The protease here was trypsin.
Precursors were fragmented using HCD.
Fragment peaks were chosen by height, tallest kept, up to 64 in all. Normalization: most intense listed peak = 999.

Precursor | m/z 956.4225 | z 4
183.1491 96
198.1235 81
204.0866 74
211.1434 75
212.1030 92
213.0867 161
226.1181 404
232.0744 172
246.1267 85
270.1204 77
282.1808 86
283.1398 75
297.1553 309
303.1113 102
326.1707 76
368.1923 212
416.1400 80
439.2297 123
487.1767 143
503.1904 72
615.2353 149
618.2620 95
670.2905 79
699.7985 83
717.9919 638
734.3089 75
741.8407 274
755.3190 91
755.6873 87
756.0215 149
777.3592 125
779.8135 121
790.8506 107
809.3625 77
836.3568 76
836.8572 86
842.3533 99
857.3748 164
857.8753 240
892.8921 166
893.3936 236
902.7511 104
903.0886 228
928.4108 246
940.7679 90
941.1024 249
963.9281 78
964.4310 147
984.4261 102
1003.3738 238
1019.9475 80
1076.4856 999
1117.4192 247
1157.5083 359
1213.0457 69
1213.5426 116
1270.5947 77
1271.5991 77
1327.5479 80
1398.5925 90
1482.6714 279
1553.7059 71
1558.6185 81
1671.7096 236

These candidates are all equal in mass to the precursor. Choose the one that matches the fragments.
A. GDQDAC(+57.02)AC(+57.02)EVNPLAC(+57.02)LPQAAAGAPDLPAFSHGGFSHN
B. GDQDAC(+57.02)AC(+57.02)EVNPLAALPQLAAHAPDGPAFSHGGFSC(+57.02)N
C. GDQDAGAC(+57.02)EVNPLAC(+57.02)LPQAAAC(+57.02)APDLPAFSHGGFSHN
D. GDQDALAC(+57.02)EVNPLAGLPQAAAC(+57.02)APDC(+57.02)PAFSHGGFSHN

Option C: GDQDAGAC(+57.02)EVNPLAC(+57.02)LPQAAAC(+57.02)APDLPAFSHGGFSHN.

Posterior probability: 99%
Peak annotations: 270.1204: y2, 618.2620: y6, 755.3190: y7, 842.3533: y8, 1157.5083: y11, 1270.5947: y12, 1482.6714: y14, 741.8407: y14 2+, 1553.7059: y15, 777.3592: y15 2+, 857.3748: y16 2+, 892.8921: y17 2+, 928.4108: y18 2+, 963.9281: y19 2+, 1076.4856: y21 2+, 717.9919: y21 3+, 755.6873: y22 3+, 1213.0457: y23 2+, 902.7511: y26 3+, 940.7679: y27 3+, 416.1400: b4, 487.1767: b5, 615.2353: b7, 1003.3738: b10, 1117.4192: b11, 1327.5479: b13, 1398.5925: b14, 1558.6185: b15, 1671.7096: b16, 183.1491: int(PL-CO), 198.1235: int(PQ-CO), 211.1434: int(PL), 212.1030: int(NP), 213.0867: int(PD), 226.1181: int(PQ), 232.0744: int(AC(+57.02)), 282.1808: int(PLA), 297.1553: int(PQA), 303.1113: int(AAC(+57.02)), 326.1707: int(PDL), 368.1923: int(PQAA), 439.2297: int(PQAAA), 503.1904: int(C(+57.02)EVN), 756.0215: y22 3+ isotope, 857.8753: y16 2+ isotope, 893.3936: y17 2+ isotope, 903.0886: y26 3+ isotope, 941.1024: y27 3+ isotope, 964.4310: y19 2+ isotope, 1213.5426: y23 2+ isotope, 1271.5991: y12 isotope